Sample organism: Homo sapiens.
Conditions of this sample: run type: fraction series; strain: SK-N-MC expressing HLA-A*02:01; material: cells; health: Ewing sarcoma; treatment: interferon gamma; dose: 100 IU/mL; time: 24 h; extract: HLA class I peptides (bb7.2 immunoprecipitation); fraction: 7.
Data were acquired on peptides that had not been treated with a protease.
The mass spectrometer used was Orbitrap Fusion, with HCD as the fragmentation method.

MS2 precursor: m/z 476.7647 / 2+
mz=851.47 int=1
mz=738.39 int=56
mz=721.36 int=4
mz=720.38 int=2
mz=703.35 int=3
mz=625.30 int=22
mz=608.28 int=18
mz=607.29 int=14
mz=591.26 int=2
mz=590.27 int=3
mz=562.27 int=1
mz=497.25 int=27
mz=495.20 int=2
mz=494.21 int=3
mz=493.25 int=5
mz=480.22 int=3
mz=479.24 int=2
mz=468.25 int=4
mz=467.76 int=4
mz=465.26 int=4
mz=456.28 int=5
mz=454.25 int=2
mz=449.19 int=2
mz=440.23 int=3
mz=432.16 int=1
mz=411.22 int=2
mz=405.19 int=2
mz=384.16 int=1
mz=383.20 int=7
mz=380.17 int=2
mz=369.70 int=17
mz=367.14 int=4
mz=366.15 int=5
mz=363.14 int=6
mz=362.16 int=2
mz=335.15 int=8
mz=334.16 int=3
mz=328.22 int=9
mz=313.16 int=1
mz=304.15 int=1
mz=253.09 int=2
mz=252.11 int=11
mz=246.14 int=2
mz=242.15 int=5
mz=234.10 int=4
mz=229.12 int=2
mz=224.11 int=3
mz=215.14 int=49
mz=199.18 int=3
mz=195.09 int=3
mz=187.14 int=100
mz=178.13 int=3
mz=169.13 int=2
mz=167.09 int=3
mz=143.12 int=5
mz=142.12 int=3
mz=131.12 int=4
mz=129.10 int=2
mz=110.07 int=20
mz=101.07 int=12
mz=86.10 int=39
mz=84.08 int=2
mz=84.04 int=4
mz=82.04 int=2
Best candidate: TLLQGGHNL (confident, 99%)
Modified residues: none | Molecular formula: C41H69N13O13 | Monoisotopic mass: 951.5138 Da | Matched intensity: 81% | Cleavages seen: 8 of 8 | Protein match: Zinc finger protein 184 (ZNF184, Q99676) | Taxon: Homo sapiens | Observed mass: 951.515 Da | Order not fixed by the main ion series: none
Interpreted peaks: 84.04 immonium Q-NH3; 86.10 immonium L/I; 101.07 immonium Q; 110.07 immonium H; 167.09 GH-CO internal; 187.14 a2; 195.09 GH internal; 215.14 b2; 224.11 HN-CO internal; 229.12 y2-NH3; 242.15 LQ internal; 246.14 y2; 252.11 HN internal; 313.16 y6^2; 328.22 b3; 366.15 GGHN internal; 369.70 y7^2; 380.17 QGGH internal; 383.20 y3; 411.22 b8^2; 440.23 y4; 456.28 b4; 467.76 parent-H2O^2; 468.25 parent-NH3^2; 480.22 y5-NH3; 497.25 y5; 608.28 y6-NH3; 625.30 y6; 721.36 y7-NH3; 738.39 y7; 851.47 y8